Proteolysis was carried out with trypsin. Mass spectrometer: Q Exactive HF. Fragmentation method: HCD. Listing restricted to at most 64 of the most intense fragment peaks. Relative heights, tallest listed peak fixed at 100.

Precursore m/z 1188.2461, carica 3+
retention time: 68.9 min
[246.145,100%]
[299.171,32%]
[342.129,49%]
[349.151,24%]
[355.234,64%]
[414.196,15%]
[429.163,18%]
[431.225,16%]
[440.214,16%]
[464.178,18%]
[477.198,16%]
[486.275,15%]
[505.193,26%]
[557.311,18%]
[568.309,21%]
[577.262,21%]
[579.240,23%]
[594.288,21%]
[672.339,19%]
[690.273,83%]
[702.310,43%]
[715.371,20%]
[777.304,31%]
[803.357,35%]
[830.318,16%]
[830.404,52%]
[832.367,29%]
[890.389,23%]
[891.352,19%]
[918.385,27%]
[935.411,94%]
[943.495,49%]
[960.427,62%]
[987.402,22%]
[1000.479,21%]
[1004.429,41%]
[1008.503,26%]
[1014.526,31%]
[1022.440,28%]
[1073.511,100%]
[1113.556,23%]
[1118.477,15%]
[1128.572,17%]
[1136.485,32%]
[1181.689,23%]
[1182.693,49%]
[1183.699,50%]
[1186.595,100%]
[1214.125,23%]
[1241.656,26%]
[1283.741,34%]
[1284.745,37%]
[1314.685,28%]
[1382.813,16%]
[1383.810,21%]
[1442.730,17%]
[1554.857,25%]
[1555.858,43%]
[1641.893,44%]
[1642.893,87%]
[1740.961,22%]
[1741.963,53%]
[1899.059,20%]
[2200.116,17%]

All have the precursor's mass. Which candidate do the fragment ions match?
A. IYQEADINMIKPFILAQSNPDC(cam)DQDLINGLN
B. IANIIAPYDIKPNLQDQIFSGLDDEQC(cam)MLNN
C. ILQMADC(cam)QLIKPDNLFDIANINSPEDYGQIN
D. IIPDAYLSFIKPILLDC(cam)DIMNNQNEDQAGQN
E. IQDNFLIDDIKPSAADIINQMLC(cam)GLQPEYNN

Candidate C: ILQMADC(cam)QLIKPDNLFDIANINSPEDYGQIN. Compare the matched b and y ions: 2 for A, 1 for B, 18 for C, 0 for D and 0 for E.

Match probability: 99%
Matched peaks: 246.145: y2; 299.171: internal IAN; 342.129: internal PED; 349.151: internal YGQ; 355.234: b3; 414.196: y4-NH3; 429.163: internal SPED; 431.225: y4; 440.214: internal PDNL; 464.178: internal DYGQ; 486.275: b4; 505.193: internal PEDY; 557.311: b5; 577.262: y5-NH3; 594.288: y5; 672.339: b6; 690.273: internal PEDYGQ; 702.310: internal PDNLFD; 832.367: b7; 918.385: y8-NH3; 935.411: y8; 960.427: b8; 1004.429: y9-H2O; 1008.503: b17²⁺; 1022.440: y9; 1073.511: b9; 1118.477: y10-H2O; 1136.485: y10; 1186.595: b10; 1214.125: b21²⁺; 1314.685: b11; 2200.116: b19